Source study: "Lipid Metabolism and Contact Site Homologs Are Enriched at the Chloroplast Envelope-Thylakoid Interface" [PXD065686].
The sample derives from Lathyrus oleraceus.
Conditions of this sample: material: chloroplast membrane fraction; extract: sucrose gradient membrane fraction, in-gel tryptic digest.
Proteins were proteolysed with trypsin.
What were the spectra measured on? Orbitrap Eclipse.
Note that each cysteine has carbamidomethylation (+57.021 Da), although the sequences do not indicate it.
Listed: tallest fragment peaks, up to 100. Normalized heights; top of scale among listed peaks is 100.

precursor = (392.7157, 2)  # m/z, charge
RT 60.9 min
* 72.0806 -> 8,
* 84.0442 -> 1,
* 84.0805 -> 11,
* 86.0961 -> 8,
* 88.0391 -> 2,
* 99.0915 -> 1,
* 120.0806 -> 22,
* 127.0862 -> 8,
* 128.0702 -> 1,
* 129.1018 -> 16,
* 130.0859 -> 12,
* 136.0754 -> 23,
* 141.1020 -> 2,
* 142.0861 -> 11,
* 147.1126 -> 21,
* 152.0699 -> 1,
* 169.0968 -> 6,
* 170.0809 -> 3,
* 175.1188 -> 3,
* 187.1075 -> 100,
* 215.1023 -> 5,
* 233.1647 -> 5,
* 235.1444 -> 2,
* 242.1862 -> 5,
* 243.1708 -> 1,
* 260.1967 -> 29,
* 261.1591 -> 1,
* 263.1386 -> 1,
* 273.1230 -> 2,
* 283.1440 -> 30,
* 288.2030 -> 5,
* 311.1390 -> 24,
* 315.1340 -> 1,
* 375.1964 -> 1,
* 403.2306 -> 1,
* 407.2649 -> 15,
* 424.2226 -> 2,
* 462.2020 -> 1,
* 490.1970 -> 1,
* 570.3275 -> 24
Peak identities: none
Rank 1: no peptide assigned